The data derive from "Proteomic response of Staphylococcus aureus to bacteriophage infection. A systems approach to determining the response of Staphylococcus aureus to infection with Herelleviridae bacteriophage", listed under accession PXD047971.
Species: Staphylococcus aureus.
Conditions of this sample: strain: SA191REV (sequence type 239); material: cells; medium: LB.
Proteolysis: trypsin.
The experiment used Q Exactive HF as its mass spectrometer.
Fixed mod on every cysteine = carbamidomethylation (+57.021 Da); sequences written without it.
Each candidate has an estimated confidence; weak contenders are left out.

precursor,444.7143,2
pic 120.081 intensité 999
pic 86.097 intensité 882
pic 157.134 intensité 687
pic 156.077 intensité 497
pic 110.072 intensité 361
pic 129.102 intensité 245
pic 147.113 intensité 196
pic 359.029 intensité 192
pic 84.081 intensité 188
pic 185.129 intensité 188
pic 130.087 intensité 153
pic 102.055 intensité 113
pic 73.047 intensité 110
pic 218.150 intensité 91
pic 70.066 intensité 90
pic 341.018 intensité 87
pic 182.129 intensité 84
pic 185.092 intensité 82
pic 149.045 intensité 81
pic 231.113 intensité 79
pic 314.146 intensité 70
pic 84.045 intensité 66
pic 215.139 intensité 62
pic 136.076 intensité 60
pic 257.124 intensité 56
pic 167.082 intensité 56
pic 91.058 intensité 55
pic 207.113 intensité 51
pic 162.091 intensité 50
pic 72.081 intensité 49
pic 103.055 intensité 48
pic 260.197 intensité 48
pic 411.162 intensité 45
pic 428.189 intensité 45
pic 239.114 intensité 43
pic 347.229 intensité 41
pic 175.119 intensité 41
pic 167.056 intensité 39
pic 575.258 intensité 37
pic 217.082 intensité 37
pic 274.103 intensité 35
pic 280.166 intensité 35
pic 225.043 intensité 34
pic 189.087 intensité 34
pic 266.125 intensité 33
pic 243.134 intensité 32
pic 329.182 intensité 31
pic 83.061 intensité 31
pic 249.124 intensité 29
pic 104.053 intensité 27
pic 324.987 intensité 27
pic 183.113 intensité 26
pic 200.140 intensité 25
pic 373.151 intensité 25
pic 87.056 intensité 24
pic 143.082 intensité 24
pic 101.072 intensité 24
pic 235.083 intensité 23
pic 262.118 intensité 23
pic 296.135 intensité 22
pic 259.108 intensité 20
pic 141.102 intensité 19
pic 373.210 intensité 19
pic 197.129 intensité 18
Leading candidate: ALEFNGTH
Probability: 0.99
Elemental formula: C39H57N11O13 | Theoretical neutral mass: 887.4137 Da | Precursor error: +0.4 ppm | Matched intensity: 60% | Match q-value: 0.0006 | Organism: Staphylococcus aureus | Peptide ends: one end was not made by the enzyme | Residues whose order the peaks leave open: A1-L2
Fragment annotation: Imm-E-H2O (84.045) | Imm-L/I (86.097) | Imm-N (87.056) | Imm-E (102.055) | Imm-H (110.072) | Imm-F (120.081) | y1 (156.077) | a2 (157.134) | b2 (185.129) | int(LE-CO) (215.139) | y2-H2O (239.114) | int(LE) (243.134) | y2 (257.124) | int(FN) (262.118) | y3-H2O (296.135) | y3 (314.146) | y4-NH3 (411.162) | y4 (428.189) | y5 (575.258)